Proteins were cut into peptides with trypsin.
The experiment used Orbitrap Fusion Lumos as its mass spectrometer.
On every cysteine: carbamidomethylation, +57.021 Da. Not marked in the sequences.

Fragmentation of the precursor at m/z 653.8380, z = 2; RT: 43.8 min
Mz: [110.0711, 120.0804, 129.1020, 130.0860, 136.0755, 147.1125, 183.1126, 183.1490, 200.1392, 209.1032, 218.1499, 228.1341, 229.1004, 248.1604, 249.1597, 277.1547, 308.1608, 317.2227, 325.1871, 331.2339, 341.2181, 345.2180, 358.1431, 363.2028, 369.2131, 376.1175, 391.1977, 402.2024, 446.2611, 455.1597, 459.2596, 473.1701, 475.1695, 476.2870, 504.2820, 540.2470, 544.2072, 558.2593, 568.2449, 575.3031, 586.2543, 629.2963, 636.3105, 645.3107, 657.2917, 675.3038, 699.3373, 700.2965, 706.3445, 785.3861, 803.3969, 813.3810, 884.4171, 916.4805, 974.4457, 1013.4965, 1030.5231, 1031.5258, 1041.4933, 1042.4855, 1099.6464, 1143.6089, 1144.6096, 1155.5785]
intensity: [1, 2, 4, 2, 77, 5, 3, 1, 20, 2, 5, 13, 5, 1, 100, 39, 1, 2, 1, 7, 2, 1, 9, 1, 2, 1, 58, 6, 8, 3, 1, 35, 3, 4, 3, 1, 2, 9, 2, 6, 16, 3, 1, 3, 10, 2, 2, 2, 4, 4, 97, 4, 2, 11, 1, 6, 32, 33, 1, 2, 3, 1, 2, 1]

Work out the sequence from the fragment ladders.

The precursor, m/z 653.8380 with charge state 2+, has neutral mass 1305.661 Da.

y series read C-terminus first; origin at water plus a proton (19.018):
y1 147.1125: +128.0947 = K
y2 218.1499: +71.0374 = A
y3 331.2339: +113.0840 = L/I
y4 446.2611: +115.0272 = D
y5 575.3031: +129.0420 = E
y6 706.3445: +131.0414 = M
y7 803.3969: +97.0524 = P
y8 916.4805: +113.0836 = L/I
y9 1030.5231: +114.0426 = N
y10 1143.6089: +113.0858 = L/I
Beyond the last y ion, up to the whole peptide (MH+): 163.06 = Y

b ions, from the N-terminus, starting at a proton (1.007):
b2 277.1547: +276.1474 = a gap that may be L/I + Y (this step gives no order)
b3 391.1977: +114.0430 = N
b4 504.2820: +113.0843 = L/I

Spectrum assigned to YINLPMEDIAK (calc. 1305.664 Da). The ladders do not distinguish L from I.

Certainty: near certain, 99%
What each peak is:
| m/z | ion |
|---|---|
| 129.10 | y_1-18 |
| 130.09 | y_1-17 |
| 136.08 | Imm-Y |
| 147.11 | y_1 |
| 200.14 | y_2-18 |
| 218.15 | y_2 |
| 228.13 | internal IN |
| 229.10 | internal PM |
| 249.16 | a_2 |
| 277.15 | b_2 |
| 325.19 | internal NLP |
| 331.23 | y_3 |
| 341.22 | internal INL |
| 358.14 | internal PME |
| 363.20 | a_3 |
| 376.12 | internal MED |
| 391.20 | b_3 |
| 402.20 | y_7^2 |
| 446.26 | y_4 |
| 473.17 | internal PMED |
| 476.29 | a_4 |
| 504.28 | b_4 |
| 575.30 | y_5 |
| 586.25 | internal PMEDI |
| 657.29 | internal PMEDIA |
| 706.34 | y_6 |
| 785.39 | y_7-18 |
| 803.40 | y_7 |
| 916.48 | y_8 |
| 1013.50 | y_9-17 |
| 1030.52 | y_9 |
| 1031.53 | y_9 M+1 |
| 1143.61 | y_10 |
| 1144.61 | y_10 M+1 |